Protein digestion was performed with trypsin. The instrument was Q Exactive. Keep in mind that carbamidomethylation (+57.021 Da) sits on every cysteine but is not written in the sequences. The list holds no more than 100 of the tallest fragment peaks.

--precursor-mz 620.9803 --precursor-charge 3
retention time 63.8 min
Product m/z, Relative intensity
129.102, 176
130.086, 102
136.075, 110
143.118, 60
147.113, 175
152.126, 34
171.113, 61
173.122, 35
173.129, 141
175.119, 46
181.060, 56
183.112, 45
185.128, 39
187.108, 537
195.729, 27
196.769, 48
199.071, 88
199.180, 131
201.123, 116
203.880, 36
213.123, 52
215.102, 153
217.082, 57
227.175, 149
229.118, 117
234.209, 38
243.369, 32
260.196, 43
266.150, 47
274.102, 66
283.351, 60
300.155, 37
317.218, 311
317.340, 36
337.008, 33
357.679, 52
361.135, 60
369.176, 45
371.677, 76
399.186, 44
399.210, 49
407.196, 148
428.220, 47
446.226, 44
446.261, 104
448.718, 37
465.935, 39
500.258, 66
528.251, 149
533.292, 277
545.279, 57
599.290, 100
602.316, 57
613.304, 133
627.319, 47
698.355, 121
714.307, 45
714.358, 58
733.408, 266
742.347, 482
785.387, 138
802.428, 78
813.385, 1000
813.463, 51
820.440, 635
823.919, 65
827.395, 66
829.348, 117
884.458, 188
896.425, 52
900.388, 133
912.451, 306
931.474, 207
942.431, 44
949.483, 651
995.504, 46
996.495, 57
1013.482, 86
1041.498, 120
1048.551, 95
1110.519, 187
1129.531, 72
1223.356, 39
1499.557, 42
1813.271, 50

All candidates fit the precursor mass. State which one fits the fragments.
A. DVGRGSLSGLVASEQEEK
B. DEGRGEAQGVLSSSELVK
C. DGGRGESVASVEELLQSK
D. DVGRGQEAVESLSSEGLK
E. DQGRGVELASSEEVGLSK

D fits best.

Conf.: secure
Fragment ions: 147.113 is y1+ | 260.196 is y2+ | 317.218 is y3+ | 446.261 is y4+ | 533.292 is y5+ | 733.408 is y7+ | 820.440 is y8+ | 949.483 is y9+ | 1048.551 is y10+ | 823.919 is y16++ | 215.102 is b2+ | 428.220 is b4+ | 613.304 is b6+ | 742.347 is b7+ | 371.677 is b7++ | 813.385 is b8+ | 407.196 is b8++ | 912.451 is b9+ | 1041.498 is b10+ | 129.102 is y1-H2O+ | 130.086 is y1-NH3+ | 602.316 is y6-H2O+ | 802.428 is y8-H2O+ | 931.474 is y9-H2O+ | 1110.519 is b11-H2O+ | 187.108 is a2+ | 785.387 is a8+ | 884.458 is a9+ | 143.118 is internal AV-CO | 171.113 is internal AV | 173.129 is internal SL-CO | 183.112 is internal SL-H2O | 199.071 is internal ES-H2O | 201.123 is internal SL | 217.082 is internal ES | 229.118 is internal VE | 274.102 is internal SEG | 300.155 is internal EAV | 361.135 is internal SSEG | 399.210 is internal GRGQ